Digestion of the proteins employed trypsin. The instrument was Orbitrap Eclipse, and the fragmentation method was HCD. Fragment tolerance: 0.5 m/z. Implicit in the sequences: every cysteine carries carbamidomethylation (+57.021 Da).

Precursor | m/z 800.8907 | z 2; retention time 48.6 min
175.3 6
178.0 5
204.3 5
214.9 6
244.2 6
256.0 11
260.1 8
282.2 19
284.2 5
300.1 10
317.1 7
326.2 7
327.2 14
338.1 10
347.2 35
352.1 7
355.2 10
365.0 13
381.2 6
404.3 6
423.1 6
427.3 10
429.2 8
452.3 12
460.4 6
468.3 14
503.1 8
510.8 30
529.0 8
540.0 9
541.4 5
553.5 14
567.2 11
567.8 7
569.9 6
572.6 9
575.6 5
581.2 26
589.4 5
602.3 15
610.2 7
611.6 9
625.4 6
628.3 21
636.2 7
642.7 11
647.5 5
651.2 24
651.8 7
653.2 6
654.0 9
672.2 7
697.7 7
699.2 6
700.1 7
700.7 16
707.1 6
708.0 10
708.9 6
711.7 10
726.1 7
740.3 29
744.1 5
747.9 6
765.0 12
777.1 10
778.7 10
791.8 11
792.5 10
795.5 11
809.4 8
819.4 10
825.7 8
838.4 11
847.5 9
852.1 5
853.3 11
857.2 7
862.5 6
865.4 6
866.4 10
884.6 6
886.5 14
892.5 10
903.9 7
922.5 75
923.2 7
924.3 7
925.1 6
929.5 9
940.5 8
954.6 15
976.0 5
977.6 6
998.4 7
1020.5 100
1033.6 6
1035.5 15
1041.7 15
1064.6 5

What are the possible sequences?
- GECVGGSTLSLLHDR (0.99)

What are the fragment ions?
| m/z | ion |
|---|---|
| 175.3 | y1 |
| 347.2 | b3 |
| 427.3 | y3 |
| 503.1 | b5 |
| 708.0 | y13(2+) |
| 740.3 | y6 |
| 791.8 | parent-18(2+) |
| 954.6 | y8 |
| 1041.7 | y9 |

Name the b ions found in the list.
b3 and b5.

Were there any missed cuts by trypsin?
No, none.